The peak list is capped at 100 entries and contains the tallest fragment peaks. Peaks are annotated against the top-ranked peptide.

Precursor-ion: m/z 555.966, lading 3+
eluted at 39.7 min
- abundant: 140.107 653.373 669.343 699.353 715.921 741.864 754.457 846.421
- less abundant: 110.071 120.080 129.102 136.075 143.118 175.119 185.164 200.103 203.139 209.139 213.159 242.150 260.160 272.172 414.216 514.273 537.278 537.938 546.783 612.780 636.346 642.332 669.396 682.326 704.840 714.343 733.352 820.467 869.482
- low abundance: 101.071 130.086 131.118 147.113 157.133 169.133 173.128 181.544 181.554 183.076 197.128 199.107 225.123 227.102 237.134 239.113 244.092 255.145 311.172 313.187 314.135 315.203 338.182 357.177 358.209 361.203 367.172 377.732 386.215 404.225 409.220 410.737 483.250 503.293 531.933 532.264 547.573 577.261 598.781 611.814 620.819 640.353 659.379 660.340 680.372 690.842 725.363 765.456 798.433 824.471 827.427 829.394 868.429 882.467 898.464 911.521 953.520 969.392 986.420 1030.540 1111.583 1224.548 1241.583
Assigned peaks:
imm(Q) 101.071
imm(H) 110.071
imm(F) 120.080
a2 143.118
y1 175.119
y2-NH3 255.145
y2 272.172
int. VTH 338.182
int. THQ 367.172
y3 386.215
b4 409.220
b7++ 410.737
y4 514.273
b5 537.278
y10-NH3++ 620.819
b6 636.346
y5 642.332
y6-NH3 682.326
y6 699.353
b7 820.467
y7-NH3 829.394
y7 846.421
y8 1030.540
Suggested sequence: AVTHQVK(prop)FGQQNPR - probable
Modified residues: propionylation on K7 | Molecular formula: C73H116N24O21 | Calculated mass: 1664.8747 Da | Bonds covered: 10 of 13 | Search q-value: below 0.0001 | Protein match: Zinc finger CCCH domain-containing protein 15 (ZC3H15, Q8WU90) | Observed mass: 1664.876 Da

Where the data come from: The study covers Escherichia coli and Homo sapiens. Live, formaldehyde-fixed or fixed+permeabilized A549 cells labeled with 1 mM NHS ester for 30 min, Tris-quenched, formaldehyde reversed by boiling, SP3 cleanup, trypsin digest, C18 ZipTip; nanoLC C18 50 cm, Orbitrap Eclipse DDA stepped HCD. The sample: strain: A549; material: cells; treatment: 4% formaldehyde fixation; dose: 1 mM labeling reagent; time: 30 min labeling; medium: Ham's F-12K with 10% FBS. Enzyme used for proteolysis: trypsin. Recorded with HCD fragmentation (instrument: Orbitrap Eclipse).